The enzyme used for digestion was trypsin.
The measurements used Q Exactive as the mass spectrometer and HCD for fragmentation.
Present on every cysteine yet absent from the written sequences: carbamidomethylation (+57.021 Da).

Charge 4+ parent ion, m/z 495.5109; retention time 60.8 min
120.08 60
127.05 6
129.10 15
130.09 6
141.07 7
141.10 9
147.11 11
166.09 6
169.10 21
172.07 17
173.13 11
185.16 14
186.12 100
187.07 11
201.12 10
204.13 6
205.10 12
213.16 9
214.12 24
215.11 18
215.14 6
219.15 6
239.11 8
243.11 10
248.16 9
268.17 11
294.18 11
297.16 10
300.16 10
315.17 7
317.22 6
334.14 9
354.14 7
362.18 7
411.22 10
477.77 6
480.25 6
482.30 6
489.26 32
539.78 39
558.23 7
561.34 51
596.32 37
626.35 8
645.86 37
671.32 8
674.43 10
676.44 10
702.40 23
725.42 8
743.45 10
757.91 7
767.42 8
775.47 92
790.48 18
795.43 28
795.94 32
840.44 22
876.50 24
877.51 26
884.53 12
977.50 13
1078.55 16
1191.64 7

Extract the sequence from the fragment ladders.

The neutral mass calculated from the precursor m/z 495.5109 and charge 4+ is 1978.014 Da.

With water plus a proton (19.018) as the starting point, the y ladder from the C-terminus reads:
y1 147.11: +128.09 = K
y2 248.16: +101.05 = T
y3 411.22: +163.06 = Y
y5 626.35: +215.13 = maybe K + S; order not shown
y6 725.42: +99.07 = V
y7 840.44: +115.02 = D
y8 977.50: +137.06 = H
y9 1078.55: +101.05 = T
y10 1191.64: +113.09 = L/I
The whole peptide (MH+) lies 787.38 above the last y ion, matching a gap, not read here

In the b series, reading runs from the N-terminus and begins at a proton (1.007):
b(n) 172.07: +171.06 = maybe G + N; order not shown
b(n) 243.11: +71.04 = A

From b 243.11, y 1191.64 and the neutral mass: 545.28 = a gap, not read here

That gives <171.06>A<545.28>LTHDV<215.13>YTK; these steps do not settle the rest. Mass does not tell L from I, so L stands for either.

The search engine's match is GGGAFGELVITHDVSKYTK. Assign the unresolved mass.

171.06 = GGG (calculated 171.064)
545.28 = FGELV (calculated 545.285)
215.13 = SK (calculated 215.127)
The peptide's calculated mass is 1978.016 Da.

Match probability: 99%
Peak annotations: [(120.08, "immonium F"), (129.10, "y1-H2O"), (130.09, "y1-NH3"), (147.11, "y1"), (172.07, "b3"), (215.11, "a4"), (243.11, "b4"), (248.16, "y2"), (300.16, "internal GEL"), (334.14, "internal FGE"), (354.14, "internal THD"), (411.22, "y3"), (480.25, "y8-H2O++"), (489.26, "y8++"), (539.78, "y9++"), (558.23, "b7-H2O"), (596.32, "y10++"), (626.35, "y5"), (645.86, "y11++"), (671.32, "b8-H2O"), (702.40, "y12++"), (725.42, "y6"), (757.91, "y13-H2O++"), (795.43, "y14++"), (795.94, "y14++ isotope"), (840.44, "y7"), (977.50, "y8"), (1078.55, "y9"), (1191.64, "y10")]